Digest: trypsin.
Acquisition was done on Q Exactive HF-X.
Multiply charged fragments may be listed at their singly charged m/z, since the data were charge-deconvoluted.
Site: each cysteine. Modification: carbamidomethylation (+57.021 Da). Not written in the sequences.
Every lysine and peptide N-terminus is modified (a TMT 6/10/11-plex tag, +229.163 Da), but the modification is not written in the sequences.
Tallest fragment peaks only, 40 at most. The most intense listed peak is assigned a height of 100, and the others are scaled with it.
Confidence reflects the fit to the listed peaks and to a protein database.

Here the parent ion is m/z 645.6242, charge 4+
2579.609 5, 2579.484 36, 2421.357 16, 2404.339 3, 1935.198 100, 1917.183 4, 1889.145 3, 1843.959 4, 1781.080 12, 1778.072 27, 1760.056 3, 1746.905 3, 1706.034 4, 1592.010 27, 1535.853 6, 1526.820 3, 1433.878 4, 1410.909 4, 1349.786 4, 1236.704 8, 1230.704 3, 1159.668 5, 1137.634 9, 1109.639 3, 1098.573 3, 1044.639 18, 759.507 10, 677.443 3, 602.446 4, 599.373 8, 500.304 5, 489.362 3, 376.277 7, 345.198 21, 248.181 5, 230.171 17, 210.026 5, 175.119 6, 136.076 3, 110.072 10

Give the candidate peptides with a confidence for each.
1) DGKYSQVLAN[+0.9840]GLDNKLR 0.99

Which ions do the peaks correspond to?
136.076 is imm Y; 175.119 is y1; 230.171 is tag ion; 345.198 is b1; 759.507 is y4; 1044.639 is y7; 1109.639 is y16-NH3^2+; 1137.634 is b6; 1159.668 is y8; 1230.704 is y9; 1236.704 is b7; 1349.786 is b8; 1535.853 is b10; 2579.484 is precursor

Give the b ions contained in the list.
b1, b6, b7, b8 and b10.

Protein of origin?
Small ribosomal subunit protein uS13 (RPS18, P62269), residues 92 to 108.